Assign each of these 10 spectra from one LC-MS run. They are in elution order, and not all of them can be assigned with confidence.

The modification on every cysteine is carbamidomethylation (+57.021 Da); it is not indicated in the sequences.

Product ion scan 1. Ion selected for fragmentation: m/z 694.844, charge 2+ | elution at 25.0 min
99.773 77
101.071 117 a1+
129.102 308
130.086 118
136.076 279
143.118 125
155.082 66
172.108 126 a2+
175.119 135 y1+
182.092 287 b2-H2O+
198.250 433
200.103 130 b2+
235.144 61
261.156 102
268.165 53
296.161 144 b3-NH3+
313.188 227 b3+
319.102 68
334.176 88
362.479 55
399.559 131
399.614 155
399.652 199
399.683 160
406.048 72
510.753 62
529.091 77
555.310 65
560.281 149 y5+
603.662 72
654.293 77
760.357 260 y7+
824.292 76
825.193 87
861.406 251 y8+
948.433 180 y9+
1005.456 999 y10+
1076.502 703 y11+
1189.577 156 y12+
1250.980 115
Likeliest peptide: QALAGSTAENAAER, 99%
Elemental formula: C55H93N19O23 | Observed mass: 1387.673 Da | Order not shown by the fragments: Q1-A2, A8-E9, N10-E13

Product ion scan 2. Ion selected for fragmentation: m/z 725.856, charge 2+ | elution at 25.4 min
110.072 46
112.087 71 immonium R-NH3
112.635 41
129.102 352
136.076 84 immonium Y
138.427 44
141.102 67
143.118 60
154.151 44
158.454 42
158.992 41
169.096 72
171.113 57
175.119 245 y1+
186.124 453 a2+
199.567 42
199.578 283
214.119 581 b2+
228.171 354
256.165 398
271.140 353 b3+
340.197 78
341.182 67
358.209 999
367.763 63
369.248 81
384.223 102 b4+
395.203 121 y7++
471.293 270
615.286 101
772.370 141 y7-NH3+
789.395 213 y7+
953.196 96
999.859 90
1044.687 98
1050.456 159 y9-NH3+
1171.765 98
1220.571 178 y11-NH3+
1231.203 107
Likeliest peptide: NVGIYDGESGQRR, 90%
Elemental formula: C59H95N21O22 | Observed mass: 1449.697 Da | Order not shown by the fragments: N1-V2, Y5-D6, G7-R12

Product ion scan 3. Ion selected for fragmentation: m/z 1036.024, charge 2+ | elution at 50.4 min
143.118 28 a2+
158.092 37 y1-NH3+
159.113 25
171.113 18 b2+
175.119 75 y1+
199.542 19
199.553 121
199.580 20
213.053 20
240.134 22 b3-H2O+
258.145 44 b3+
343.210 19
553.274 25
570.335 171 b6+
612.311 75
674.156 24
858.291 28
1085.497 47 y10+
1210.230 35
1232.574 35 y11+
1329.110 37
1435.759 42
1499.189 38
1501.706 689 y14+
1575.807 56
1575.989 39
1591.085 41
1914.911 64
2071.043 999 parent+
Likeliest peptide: GLSVGRPTAFTVNYSGMTGR, 90%
Elemental formula: C89H143N27O28S | Observed mass: 2070.033 Da | Order not shown by the fragments: G1-L2, V4-R6, P7-A9, T11-G19

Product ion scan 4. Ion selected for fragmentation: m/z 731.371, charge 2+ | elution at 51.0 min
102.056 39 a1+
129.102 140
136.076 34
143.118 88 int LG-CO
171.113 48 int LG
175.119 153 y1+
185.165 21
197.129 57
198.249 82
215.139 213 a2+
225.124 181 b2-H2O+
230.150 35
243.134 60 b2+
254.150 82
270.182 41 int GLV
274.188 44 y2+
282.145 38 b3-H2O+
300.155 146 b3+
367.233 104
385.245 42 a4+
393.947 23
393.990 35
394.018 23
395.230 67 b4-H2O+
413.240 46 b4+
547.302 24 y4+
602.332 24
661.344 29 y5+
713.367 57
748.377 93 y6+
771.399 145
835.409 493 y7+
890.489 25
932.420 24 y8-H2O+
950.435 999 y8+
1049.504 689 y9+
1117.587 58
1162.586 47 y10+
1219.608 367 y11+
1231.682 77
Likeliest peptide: ELGLVDSSNCLVR, 99%
Elemental formula: C60H104N18O22S | Observed mass: 1460.727 Da | Order not shown by the fragments: E1-L2, C10-L11

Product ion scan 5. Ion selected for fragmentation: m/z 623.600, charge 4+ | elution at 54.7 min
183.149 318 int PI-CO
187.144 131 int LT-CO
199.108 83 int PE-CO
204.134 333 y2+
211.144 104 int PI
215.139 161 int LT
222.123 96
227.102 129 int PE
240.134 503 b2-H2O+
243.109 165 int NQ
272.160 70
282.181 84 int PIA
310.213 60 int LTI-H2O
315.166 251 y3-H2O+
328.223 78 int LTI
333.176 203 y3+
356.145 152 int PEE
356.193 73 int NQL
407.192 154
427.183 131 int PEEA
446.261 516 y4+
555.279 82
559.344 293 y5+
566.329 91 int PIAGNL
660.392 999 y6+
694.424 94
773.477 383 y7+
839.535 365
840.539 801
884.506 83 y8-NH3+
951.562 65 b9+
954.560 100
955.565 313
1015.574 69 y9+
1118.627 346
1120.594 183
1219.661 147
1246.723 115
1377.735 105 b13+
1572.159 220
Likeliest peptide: EKPIAGNLKPEEAVNQLTILEGK, 90%
Elemental formula: C110H187N29O36 | Observed mass: 2490.371 Da | Order not shown by the fragments: E1-K9, P10-A13, N15-Q16, G22-K23

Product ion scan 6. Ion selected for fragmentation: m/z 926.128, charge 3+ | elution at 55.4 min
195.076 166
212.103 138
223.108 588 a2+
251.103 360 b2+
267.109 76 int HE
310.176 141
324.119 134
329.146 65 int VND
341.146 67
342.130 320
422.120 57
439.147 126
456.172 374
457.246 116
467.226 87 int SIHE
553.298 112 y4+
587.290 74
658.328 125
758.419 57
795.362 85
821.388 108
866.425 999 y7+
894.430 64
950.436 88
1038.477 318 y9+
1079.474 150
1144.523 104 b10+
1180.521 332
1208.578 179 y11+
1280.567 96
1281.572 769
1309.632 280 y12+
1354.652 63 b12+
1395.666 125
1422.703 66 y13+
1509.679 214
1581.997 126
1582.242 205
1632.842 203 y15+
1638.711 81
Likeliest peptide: SYVNDVSIHEPILTGLGDPSEYKDK, 90%
Elemental formula: C123H190N30O43 | Observed mass: 2775.362 Da | Order not shown by the fragments: S1-Y2, V3-E10, P11-I12, G15-L16, G17-D18, P19-E21, Y22-K25
Likely also present: NPEDITTEEYAEFYK, 2+, precursor 924.91. Ions: b2+ 212.103, y2+ 310.176, b3+ 341.146, b4+ 456.172, y3+ 457.246, y10+ 1280.567

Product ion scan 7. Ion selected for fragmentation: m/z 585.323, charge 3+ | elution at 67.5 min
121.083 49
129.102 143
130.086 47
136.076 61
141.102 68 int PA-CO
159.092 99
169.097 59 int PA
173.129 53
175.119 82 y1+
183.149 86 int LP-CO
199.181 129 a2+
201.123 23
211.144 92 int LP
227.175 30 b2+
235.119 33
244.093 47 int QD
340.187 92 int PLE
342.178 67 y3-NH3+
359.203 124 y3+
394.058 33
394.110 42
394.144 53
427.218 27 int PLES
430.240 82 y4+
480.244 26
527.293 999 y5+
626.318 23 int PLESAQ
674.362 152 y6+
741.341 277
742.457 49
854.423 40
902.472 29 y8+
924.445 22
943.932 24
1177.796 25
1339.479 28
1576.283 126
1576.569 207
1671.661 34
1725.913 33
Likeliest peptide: ILPLESAQDLFPAPSR, 90%
Elemental formula: C80H128N20O24 | Observed mass: 1752.947 Da | Order not shown by the fragments: P3-Q8, D9-L10, P14-S15

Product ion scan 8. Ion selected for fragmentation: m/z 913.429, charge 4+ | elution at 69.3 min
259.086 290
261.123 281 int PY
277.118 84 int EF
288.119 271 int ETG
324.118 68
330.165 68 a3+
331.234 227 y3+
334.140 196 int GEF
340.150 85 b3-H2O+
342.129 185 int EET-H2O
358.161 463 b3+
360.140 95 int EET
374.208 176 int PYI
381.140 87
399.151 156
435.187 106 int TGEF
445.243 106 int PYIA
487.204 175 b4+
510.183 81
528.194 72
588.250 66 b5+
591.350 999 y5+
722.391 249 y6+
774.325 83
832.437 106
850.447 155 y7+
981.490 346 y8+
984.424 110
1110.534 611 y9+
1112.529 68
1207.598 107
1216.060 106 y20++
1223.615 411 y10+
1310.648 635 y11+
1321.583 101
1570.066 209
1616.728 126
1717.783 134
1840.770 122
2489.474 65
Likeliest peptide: DLEETGEFVSLPLDRDEEEHSIEMQMPYIAK, 90%
Elemental formula: C158H244N38O57S2 | Observed mass: 3649.687 Da | Order not shown by the fragments: D1-E3, G6-L11, P12-H20, P27-Y28, I29-K31

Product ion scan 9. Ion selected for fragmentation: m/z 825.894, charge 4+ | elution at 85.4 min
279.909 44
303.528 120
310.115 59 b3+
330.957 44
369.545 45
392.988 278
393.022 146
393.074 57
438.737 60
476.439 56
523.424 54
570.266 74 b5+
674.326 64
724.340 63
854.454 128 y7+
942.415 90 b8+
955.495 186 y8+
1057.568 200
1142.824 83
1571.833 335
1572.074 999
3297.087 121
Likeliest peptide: DGHIFWEGLEDQYSPDTEIITWLGDHVK, 60%; else anything else, 40%
Observed mass: 3299.547 Da

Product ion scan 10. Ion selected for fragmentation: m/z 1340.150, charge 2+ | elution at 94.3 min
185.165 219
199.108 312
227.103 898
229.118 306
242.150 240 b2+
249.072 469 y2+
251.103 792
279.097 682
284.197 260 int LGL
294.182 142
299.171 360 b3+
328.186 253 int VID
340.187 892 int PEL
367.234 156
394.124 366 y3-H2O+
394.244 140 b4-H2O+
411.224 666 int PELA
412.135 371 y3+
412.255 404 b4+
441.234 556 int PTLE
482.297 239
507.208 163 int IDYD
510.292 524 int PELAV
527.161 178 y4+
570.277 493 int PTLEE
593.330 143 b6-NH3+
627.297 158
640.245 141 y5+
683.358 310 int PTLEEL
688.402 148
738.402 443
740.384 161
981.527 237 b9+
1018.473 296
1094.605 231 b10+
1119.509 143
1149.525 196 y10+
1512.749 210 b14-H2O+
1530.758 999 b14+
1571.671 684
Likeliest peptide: QLGLPTLEELGYDTPELAVIDYDD, 90%
Elemental formula: C120H183N25O44 | Observed mass: 2678.285 Da | Order not shown by the fragments: Q1-L2, P5-E9, G11-T14, P15-V19

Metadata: The sample was prepared from Schistosoma mansoni. Sample conditions: material: esophageal fragment; time: adult, 45 days after mouse infection. The proteins had been digested by trypsin.